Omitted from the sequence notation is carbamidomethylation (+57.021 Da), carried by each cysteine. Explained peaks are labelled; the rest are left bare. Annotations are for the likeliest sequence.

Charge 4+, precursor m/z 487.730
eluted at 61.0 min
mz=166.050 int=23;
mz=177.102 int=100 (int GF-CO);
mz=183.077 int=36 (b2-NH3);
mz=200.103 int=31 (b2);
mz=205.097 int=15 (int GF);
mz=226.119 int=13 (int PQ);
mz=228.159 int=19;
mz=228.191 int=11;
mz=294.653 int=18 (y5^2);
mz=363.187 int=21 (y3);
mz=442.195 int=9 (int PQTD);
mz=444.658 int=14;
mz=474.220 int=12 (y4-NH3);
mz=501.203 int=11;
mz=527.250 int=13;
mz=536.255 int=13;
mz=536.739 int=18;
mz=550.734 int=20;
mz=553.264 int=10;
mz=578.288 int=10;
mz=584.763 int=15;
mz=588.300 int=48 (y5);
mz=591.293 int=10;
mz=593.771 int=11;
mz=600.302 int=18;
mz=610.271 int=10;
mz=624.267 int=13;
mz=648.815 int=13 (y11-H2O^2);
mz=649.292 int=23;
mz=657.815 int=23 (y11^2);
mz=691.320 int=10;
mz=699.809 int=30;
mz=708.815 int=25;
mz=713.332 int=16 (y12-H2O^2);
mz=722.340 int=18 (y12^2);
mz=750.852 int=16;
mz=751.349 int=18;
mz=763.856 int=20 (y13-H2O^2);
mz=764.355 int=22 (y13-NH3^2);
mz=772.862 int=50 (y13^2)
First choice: AQGFTEDTIVFLPQTDK with a calcium ion in place of two protons (+37.947 Da); the site is not settled (low, 40%) / something else (low, 60%)

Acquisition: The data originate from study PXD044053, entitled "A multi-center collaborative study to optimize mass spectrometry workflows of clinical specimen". In terms of species, the sample is from Homo sapiens. Cleavage enzyme: trypsin. The experiment used HCD for fragmentation.